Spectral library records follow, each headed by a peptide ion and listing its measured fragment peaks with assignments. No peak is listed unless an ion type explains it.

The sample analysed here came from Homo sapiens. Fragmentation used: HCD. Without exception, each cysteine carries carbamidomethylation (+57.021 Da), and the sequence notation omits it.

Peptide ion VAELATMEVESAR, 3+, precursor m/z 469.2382
143.118 | 11 <a2>
158.092 | 4 <y1-NH3>
171.113 | 13 <b2>
173.092 | 2 <int. AT>
175.119 | 17 <y1>
201.087 | 5 <int. AE>
205.101 | 5 <int. TM-CO>
215.139 | 4 <int. EL-CO>
233.096 | 7 <int. TM>
243.133 | 3 <int. EL>
246.156 | 9 <y2>
261.090 | 11 <int. ME>
281.152 | 2 <y5++>
300.156 | 8 <b3>
314.172 | 9 <int. AEL>
316.162 | 3 <y3-NH3>
333.188 | 55 <y3>
362.138 | 4 <int. TME>
385.206 | 6 <int. AELA>
413.241 | 7 <b4>
444.220 | 14 <y4-H2O>
456.285 | 3 <a5>
462.231 | 100 <y4>
484.277 | 6 <b5>
543.288 | 2 <y5-H2O>
561.300 | 70 <y5>
567.315 | 23 <b6-H2O>
672.332 | 16 <y6-H2O>
690.342 | 40 <y6>
698.355 | 8 <b7-H2O>
716.368 | 2 <b7>
821.381 | 6 <y7>
827.398 | 6 <b8-H2O>
845.407 | 6 <b8>
922.428 | 3 <y8>
Estimated probability: 99%

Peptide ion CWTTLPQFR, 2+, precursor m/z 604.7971
120.081 | 10 <F immonium>
159.092 | 49 <W immonium>
175.119 | 11 <y1>
215.139 | 3 <int. TL>
226.118 | 8 <int. PQ>
274.153 | 3 <y4++>
288.132 | 3 <int. WT>
305.161 | 3 <y2-NH3>
322.187 | 4 <y2>
329.106 | 4 <b2-H2O>
347.118 | 5 <b2>
373.188 | 2 <int. PQF>
430.154 | 3 <b3-H2O>
448.167 | 3 <b3>
450.246 | 2 <y3>
530.273 | 11 <y4-NH3>
531.201 | 5 <b4-H2O>
547.298 | 100 <y4>
643.357 | 2 <y5-NH3>
660.382 | 30 <y5>
761.430 | 48 <y6>
862.476 | 37 <y7>
Estimated probability: 99%

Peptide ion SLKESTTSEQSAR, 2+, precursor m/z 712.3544
173.128 | 37 <a2>
175.119 | 7 <y1>
201.123 | 6 <b2>
240.134 | 13 <int. KE-H2O>
242.186 | 4 <int. LK>
258.145 | 4 <int. KE>
329.217 | 4 <b3>
440.250 | 9 <b4-H2O>
458.260 | 23 <b4>
461.245 | 10 <y4>
590.289 | 6 <y5>
603.290 | 4 <y11-H2O++>
603.782 | 7 <y11-NH3++>
612.296 | 37 <y11++>
677.320 | 17 <y6>
703.349 | 3 <precursor-H2O++>
778.368 | 27 <y7>
879.416 | 27 <y8>
948.436 | 6 <y9-H2O>
966.447 | 87 <y9>
1077.480 | 12 <y10-H2O>
1095.490 | 100 <y10>
1223.586 | 19 <y11>
Estimated probability: 99%

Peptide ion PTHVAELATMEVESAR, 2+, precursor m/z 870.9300
110.072 | 31 <H immonium>
175.119 | 11 <y1>
199.107 | 3 <b2>
209.140 | 10 <int. HV-CO>
237.135 | 23 <int. HV>
246.156 | 8 <y2>
308.172 | 4 <a3>
318.156 | 21 <b3-H2O>
333.188 | 30 <y3>
336.167 | 43 <b3>
338.181 | 5 <int. THV>
407.242 | 21 <a4>
417.223 | 6 <b4-H2O>
435.236 | 70 <b4>
437.215 | 10 <int. HVAE>
462.231 | 23 <y4>
478.275 | 8 <a5>
488.260 | 8 <b5-H2O>
506.273 | 43 <b5>
561.298 | 26 <y5>
607.320 | 5 <a6>
617.303 | 10 <b6-H2O>
635.315 | 50 <b6>
690.342 | 32 <y6>
720.408 | 9 <a7>
730.395 | 8 <b7-H2O>
748.400 | 59 <b7>
771.883 | 34 <y14++>
819.438 | 45 <b8>
821.380 | 33 <y7>
861.929 | 18 <precursor-H2O++>
902.469 | 5 <b9-H2O>
920.483 | 16 <b9>
922.431 | 67 <y8>
975.460 | 5 <y9-H2O>
993.468 | 89 <y9>
1033.517 | 7 <b10-H2O>
1051.525 | 8 <b10>
1106.553 | 50 <y10>
1180.569 | 9 <b11>
1235.597 | 49 <y11>
1279.643 | 5 <b12>
1288.621 | 3 <y12-H2O>
1306.633 | 100 <y12>
1405.702 | 28 <y13>
1408.684 | 5 <b13>
Estimated probability: 98%